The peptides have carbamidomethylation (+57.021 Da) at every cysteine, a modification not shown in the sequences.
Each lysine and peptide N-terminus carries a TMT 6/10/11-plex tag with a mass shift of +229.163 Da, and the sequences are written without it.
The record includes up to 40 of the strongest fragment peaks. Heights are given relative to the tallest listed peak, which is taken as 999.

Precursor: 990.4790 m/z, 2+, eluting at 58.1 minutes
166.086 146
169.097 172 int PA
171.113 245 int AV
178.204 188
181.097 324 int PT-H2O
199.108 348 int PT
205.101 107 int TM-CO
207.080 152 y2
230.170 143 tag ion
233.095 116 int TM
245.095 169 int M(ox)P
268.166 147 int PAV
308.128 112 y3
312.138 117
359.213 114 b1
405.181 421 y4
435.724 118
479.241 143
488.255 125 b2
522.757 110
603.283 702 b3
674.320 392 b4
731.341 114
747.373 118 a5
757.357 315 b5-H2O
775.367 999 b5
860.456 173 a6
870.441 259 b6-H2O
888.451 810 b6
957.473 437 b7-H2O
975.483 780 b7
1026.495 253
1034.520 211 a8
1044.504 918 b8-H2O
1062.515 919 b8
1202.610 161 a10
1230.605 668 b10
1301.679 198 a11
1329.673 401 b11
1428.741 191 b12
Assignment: EEDATLSSPAVVM(ox)PTMG
Posterior probability: 0.99
Modified residues: oxidation on M13
Chemical formula: C80[13C]4H139N18[15N]O31S2
Monoisotopic mass: 1978.9430 Da
Error: +0.2 ppm
Share of listed intensity explained: 91%
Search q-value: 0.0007
Source protein: Methylmalonate-semialdehyde/malonate-semialdehyde dehydrogenase [acylating], mitochondrial (Aldh6a1, Q9EQ20)
Residues: 518-534

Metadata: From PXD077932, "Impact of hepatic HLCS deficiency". The biological material was derived from Mus musculus. Conditions of this sample: run type: fraction series; material: liver; genotype: Hlcs floxed; time: 24 h fasted; tmt mix: eGFP-injected control and iCre-injected Hlcs liver knockout; fraction: 8. Proteolysis was carried out with trypsin. Instrument: Orbitrap Fusion Lumos, HCD.